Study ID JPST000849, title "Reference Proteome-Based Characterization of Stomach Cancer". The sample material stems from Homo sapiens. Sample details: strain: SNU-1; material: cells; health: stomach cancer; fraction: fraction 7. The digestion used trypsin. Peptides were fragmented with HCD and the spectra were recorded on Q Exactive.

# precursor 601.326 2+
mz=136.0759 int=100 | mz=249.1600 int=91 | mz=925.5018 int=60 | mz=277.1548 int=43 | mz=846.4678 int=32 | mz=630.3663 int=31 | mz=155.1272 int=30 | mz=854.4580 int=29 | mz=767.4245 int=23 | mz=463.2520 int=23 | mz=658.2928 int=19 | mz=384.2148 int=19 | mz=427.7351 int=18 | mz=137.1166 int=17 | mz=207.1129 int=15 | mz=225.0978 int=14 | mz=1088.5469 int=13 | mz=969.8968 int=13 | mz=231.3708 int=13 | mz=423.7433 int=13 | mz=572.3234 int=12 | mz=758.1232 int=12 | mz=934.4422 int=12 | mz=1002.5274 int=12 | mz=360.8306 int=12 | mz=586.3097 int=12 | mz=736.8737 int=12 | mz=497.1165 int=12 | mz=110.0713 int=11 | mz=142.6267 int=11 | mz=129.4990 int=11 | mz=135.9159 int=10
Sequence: LYASHSQFIK[Label:13C(6)15N(2)]
Confidence in the match: 99%
Mods: a heavy SILAC label on K10 | Matched intensity: 71% | Protein's organism: Homo sapiens | Observed mass: 1200.637 Da | Order taken from the database: S6-F8
Fragment matches: [(155.1272, "y1"), (630.3663, "y5"), (767.4245, "y6"), (384.2148, "y6^2+"), (854.4580, "y7"), (427.7351, "y7^2+"), (925.5018, "y8"), (463.2520, "y8^2+"), (1088.5469, "y9"), (277.1548, "b2"), (934.4422, "b8"), (137.1166, "y1-H2O"), (249.1600, "a2"), (225.0978, "SH internal"), (110.0713, "imm(H)"), (136.0759, "imm(Y)")]